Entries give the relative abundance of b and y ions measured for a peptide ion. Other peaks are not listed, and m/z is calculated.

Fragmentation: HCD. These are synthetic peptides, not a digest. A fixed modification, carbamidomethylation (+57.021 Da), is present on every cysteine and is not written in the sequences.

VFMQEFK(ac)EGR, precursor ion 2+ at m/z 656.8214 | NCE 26
175.119 4 y(1)
232.140 20 y(2)
247.144 89 b(2)
361.183 22 y(3)
378.185 10 b(3)
468.233 15 y(7)++
506.243 8 b(4)
531.289 28 y(4)
533.753 67 y(8)++
607.287 25 y(9)++
635.286 9 b(5)
678.357 59 y(5)
782.354 4 b(6)
807.400 82 y(6)
935.458 87 y(7)
952.460 3 b(7)
1066.499 100 y(8)
1081.502 2 b(8)
1213.567 11 y(9)

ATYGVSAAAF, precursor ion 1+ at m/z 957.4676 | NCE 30
166.086 13 y(1)
173.092 13 b(2)
237.123 31 y(2)
308.160 8 y(3)
336.155 8 b(3)
393.177 100 b(4)
466.230 7 y(5)
492.245 37 b(5)
579.277 18 b(6)
650.314 29 b(7)
721.352 24 b(8)
785.383 4 y(8)
792.389 7 b(9)

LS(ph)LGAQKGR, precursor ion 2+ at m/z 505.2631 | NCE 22
175.119 11 y(1)
232.140 22 y(2)
281.090 17 b(2)
308.680 12 y(6)++
360.235 17 y(3)
365.222 100 y(7)++
448.721 38 y(8)++
488.294 28 y(4)
559.331 20 y(5)
616.353 68 y(6)
729.437 17 y(7)

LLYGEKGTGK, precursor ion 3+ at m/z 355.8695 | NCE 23
147.113 2 y(1)
204.134 1 y(2)
227.175 8 b(2)
338.685 11 y(7)++
362.203 5 y(4)
420.217 100 y(8)++
476.759 38 y(9)++
490.298 4 y(5)
619.341 2 y(6)
676.362 17 y(7)
839.426 3 y(8)